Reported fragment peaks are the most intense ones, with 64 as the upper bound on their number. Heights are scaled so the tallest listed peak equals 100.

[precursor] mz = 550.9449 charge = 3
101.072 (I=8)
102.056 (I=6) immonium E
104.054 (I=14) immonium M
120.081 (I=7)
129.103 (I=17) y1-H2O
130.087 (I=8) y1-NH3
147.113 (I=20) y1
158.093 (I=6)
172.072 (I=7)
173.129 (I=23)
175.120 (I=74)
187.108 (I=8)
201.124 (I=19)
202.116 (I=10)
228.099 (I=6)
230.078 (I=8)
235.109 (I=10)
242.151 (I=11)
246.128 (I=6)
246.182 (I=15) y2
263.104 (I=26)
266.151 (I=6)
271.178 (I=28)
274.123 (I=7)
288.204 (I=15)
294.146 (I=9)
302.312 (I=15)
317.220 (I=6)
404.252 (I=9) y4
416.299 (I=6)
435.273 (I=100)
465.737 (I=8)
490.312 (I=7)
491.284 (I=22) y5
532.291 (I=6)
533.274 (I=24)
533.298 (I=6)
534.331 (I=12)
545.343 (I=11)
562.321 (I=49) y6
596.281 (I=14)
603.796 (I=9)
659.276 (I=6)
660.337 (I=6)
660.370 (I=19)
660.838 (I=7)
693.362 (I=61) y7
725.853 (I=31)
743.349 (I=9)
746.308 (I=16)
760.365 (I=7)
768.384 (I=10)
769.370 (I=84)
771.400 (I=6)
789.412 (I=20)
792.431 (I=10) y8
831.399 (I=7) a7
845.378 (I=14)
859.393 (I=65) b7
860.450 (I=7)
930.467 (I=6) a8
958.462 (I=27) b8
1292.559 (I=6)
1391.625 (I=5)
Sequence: SNRKEEDVMASGTVK
Confidence in the match: 0.99
Formula: C66H115N21O26S
Calculated monoisotopic mass: 1649.8043 Da
Share of listed intensity explained: 30%
Bonds covered: 7 of 14
Protein's organism: Bos taurus
Observed mass: 1649.813 Da

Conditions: The sample was obtained from Bos taurus. Sample details: material: in vitro matured oocytes (pool of 200). The digesting enzyme was trypsin. Acquisition instrument: Q Exactive.